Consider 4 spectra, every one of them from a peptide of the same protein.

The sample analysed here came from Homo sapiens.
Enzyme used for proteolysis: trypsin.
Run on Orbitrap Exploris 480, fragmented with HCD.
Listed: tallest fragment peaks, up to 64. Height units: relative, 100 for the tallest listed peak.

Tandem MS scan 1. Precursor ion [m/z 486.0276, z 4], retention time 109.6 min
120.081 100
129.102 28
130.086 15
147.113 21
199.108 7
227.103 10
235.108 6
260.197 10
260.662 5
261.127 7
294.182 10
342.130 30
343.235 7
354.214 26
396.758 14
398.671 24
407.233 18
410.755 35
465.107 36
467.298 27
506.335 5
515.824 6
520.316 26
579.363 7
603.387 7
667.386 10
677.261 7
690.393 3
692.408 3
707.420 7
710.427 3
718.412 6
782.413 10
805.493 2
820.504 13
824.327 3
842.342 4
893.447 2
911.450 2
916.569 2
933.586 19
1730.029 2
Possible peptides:
* KSLLHQLLPEDFLM[+15.9949]LK [high]
Peak identities:
120.081 100 immonium F
129.102 28 y1-H2O
130.086 15 y1-NH3
147.113 21 y1
199.108 7 b2-NH3
227.103 10 PE internal
235.108 6 unknown
260.197 10 y2
260.662 5 y4++
261.127 7 LM[+15.9949] internal
294.182 10 unknown
342.130 30 PED internal
343.235 7 y3-CH4SO
354.214 26 b6++
396.758 14 unknown
398.671 24 unknown
407.233 18 y3
410.755 35 b7++
465.107 36 unknown
467.298 27 b8++
506.335 5 unknown
515.824 6 b9++
520.316 26 y4
579.363 7 b5
603.387 7 y5-CH4SO
667.386 10 y5
677.261 7 unknown
690.393 3 b6-NH3
692.408 3 unknown
707.420 7 b6
710.427 3 unknown
718.412 6 y6-CH4SO
782.413 10 y6
805.493 2 unknown
820.504 13 b7
824.327 3 unknown
842.342 4 unknown
893.447 2 y7-H2O
911.450 2 y7
916.569 2 b8-NH3
933.586 19 b8
1730.029 2 unknown

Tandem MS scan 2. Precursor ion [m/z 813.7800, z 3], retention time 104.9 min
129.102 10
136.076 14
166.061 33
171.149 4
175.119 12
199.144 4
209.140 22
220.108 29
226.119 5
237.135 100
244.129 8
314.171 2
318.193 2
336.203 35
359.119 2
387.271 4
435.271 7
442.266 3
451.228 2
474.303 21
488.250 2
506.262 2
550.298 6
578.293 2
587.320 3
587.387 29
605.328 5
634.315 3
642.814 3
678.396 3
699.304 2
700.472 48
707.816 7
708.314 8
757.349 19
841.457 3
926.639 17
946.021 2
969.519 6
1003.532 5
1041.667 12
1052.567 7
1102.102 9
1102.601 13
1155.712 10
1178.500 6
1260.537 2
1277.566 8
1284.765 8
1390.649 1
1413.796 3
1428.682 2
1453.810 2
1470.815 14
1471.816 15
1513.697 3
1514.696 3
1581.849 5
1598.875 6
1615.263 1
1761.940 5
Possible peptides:
* VHVVDKYQGEENDIILLSLVR [high]
Peak identities:
129.102 10 unknown
136.076 14 immonium Y
166.061 33 unknown
171.149 4 VV-CO internal
175.119 12 y1
199.144 4 VV internal
209.140 22 a2
220.108 29 unknown
226.119 5 unknown
237.135 100 b2
244.129 8 DK internal
314.171 2 VVD internal
318.193 2 b3-H2O
336.203 35 b3
359.119 2 END internal
387.271 4 y3
435.271 7 b4
442.266 3 VVDK internal
451.228 2 HVVD internal
474.303 21 y4
488.250 2 unknown
506.262 2 VDKY internal
550.298 6 b5
578.293 2 b10++
587.320 3 unknown
587.387 29 y5
605.328 5 unknown
634.315 3 unknown
642.814 3 b11++
678.396 3 b6
699.304 2 unknown
700.472 48 y6
707.816 7 unknown
708.314 8 unknown
757.349 19 b13++
841.457 3 b7
926.639 17 y8
946.021 2 unknown
969.519 6 b8
1003.532 5 unknown
1041.667 12 y9
1052.567 7 y18++
1102.102 9 y19++
1102.601 13 y19++ isotope
1155.712 10 y10
1178.500 6 unknown
1260.537 2 unknown
1277.566 8 unknown
1284.765 8 unknown
1390.649 1 unknown
1413.796 3 y12
1428.682 2 unknown
1453.810 2 unknown
1470.815 14 y13
1471.816 15 y13 isotope
1513.697 3 b13
1514.696 3 b13 isotope
1581.849 5 y14-NH3
1598.875 6 y14
1615.263 1 unknown
1761.940 5 y15

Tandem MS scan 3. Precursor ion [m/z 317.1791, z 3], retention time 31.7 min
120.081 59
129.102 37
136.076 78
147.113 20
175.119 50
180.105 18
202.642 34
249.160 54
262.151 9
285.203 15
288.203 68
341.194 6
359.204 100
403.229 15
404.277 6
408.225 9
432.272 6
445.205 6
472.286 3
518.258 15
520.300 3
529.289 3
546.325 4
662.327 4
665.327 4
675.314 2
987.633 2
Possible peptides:
* RKFDDIR [high]
Peak identities:
120.081 59 immonium F
129.102 37 unknown
136.076 78 unknown
147.113 20 unknown
175.119 50 y1
180.105 18 unknown
202.642 34 unknown
249.160 54 unknown
262.151 9 unknown
285.203 15 b2
288.203 68 y2
341.194 6 unknown
359.204 100 unknown
403.229 15 y3
404.277 6 a3
408.225 9 unknown
432.272 6 b3
445.205 6 unknown
472.286 3 unknown
518.258 15 y4
520.300 3 unknown
529.289 3 b4-H2O
546.325 4 unknown
662.327 4 b5
665.327 4 y5
675.314 2 unknown
987.633 2 unknown

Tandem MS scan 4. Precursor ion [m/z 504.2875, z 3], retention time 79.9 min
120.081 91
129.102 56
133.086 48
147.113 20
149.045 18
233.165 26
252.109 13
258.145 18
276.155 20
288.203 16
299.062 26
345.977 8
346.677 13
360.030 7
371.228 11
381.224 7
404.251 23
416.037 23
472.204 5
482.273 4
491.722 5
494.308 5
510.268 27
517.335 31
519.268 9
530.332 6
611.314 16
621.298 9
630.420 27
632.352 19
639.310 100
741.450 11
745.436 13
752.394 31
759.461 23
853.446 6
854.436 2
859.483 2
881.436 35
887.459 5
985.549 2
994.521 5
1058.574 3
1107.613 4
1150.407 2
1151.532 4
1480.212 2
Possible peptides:
* [-17.0265]-QRLEEIEIIKEK [high]
Peak identities:
120.081 91 unknown
129.102 56 y1-H2O
133.086 48 unknown
147.113 20 y1
149.045 18 unknown
233.165 26 unknown
252.109 13 unknown
258.145 18 y2-H2O
276.155 20 y2
288.203 16 unknown
299.062 26 unknown
345.977 8 unknown
346.677 13 unknown
360.030 7 unknown
371.228 11 y6-H2O++
381.224 7 b3
404.251 23 y3
416.037 23 unknown
472.204 5 unknown
482.273 4 a4
491.722 5 unknown
494.308 5 unknown
510.268 27 b4
517.335 31 y4
519.268 9 unknown
530.332 6 unknown
611.314 16 a5
621.298 9 b5-H2O
630.420 27 y5
632.352 19 unknown
639.310 100 b5
741.450 11 y6-H2O
745.436 13 unknown
752.394 31 b6
759.461 23 y6
853.446 6 a7
854.436 2 unknown
859.483 2 unknown
881.436 35 b7
887.459 5 unknown
985.549 2 unknown
994.521 5 b8
1058.574 3 unknown
1107.613 4 b9
1150.407 2 unknown
1151.532 4 unknown
1480.212 2 unknown

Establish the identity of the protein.
NFX1-type zinc finger-containing protein 1 (ZNFX1, Q9P2E3).